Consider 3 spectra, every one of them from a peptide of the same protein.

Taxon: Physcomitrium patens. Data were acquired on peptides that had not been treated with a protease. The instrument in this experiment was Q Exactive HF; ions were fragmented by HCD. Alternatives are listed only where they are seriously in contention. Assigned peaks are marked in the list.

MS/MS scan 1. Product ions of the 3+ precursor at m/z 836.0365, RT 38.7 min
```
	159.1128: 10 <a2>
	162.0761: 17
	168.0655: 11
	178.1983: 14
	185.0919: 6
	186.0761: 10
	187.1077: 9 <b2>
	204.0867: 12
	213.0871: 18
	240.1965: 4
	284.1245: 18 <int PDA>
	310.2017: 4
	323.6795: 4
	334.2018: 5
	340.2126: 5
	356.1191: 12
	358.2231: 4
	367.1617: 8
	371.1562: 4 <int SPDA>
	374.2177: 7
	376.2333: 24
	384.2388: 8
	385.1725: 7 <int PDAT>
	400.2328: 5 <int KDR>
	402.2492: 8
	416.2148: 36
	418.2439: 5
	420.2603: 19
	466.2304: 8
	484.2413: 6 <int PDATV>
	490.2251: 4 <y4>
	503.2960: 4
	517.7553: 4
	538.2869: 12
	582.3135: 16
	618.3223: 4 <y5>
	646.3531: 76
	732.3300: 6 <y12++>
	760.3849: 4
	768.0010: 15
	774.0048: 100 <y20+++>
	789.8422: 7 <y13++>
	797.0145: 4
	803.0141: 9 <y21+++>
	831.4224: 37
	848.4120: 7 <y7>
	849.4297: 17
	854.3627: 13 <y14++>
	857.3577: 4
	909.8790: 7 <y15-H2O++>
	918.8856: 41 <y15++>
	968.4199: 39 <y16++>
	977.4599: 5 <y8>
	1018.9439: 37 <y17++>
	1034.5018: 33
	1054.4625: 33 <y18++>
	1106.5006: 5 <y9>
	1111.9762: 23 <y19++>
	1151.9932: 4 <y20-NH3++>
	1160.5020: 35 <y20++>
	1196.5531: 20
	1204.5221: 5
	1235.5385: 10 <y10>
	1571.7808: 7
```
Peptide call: VSPDATVEEDEVEEETEKDRAE
Confidence: 0.99

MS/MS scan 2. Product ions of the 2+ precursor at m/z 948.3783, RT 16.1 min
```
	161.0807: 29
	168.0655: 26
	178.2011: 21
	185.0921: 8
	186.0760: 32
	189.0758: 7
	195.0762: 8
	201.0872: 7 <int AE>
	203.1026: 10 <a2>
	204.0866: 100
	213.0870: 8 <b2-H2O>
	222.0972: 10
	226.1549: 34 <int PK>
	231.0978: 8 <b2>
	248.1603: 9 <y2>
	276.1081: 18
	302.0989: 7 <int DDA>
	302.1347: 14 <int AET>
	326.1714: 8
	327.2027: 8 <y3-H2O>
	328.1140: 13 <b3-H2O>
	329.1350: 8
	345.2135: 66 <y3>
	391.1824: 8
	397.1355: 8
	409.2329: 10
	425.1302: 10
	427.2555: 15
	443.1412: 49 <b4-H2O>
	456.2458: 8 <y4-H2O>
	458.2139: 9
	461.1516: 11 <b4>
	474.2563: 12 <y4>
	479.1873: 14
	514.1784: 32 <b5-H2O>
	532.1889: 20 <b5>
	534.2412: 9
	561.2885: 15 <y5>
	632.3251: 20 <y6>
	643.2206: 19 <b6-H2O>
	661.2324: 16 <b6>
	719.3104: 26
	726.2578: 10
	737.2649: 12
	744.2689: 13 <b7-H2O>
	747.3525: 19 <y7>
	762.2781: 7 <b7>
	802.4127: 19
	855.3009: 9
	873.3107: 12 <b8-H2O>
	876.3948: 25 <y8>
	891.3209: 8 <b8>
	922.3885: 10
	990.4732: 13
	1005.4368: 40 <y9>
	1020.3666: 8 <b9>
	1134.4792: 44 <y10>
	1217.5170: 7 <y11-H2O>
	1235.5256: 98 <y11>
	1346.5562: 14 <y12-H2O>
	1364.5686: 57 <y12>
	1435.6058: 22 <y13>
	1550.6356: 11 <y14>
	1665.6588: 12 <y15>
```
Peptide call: ETDDAETEEEDASEPKT
Confidence: 0.99

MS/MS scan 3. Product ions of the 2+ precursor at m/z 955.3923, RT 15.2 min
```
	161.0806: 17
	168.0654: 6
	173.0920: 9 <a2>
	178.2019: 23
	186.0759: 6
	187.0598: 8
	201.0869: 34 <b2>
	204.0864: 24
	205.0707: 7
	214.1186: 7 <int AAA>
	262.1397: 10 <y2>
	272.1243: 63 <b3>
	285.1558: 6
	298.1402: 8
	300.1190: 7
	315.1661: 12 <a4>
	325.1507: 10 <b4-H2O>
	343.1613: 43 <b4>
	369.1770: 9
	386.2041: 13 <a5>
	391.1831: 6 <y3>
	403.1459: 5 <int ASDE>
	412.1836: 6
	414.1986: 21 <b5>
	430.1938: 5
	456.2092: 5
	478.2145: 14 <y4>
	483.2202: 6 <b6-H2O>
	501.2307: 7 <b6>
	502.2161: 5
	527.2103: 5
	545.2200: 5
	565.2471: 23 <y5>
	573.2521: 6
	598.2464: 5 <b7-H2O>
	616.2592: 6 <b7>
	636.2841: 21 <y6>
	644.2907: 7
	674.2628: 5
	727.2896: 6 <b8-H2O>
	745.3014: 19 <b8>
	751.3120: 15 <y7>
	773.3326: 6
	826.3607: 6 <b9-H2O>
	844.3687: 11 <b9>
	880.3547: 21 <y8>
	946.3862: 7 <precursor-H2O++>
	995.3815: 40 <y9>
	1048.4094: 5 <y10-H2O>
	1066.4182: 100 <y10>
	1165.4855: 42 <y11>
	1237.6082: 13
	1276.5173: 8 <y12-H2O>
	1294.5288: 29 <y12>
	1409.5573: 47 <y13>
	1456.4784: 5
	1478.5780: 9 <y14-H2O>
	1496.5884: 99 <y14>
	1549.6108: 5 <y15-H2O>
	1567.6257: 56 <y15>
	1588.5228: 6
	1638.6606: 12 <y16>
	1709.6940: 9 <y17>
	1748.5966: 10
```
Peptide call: AEAAASDEVADEDASSEKD
Confidence: 0.99

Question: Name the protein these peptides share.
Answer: Endoplasmin homolog (LOC112291538, A9SVT7).

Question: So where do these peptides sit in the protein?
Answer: ETDDAETEEEDASEPKT (315-331), VSPDATVEEDEVEEETEKDRAE (779-800), AEAAASDEVADEDASSEKD (829-847).

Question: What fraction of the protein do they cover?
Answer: They account for 58 of the protein's 849 residues (7%).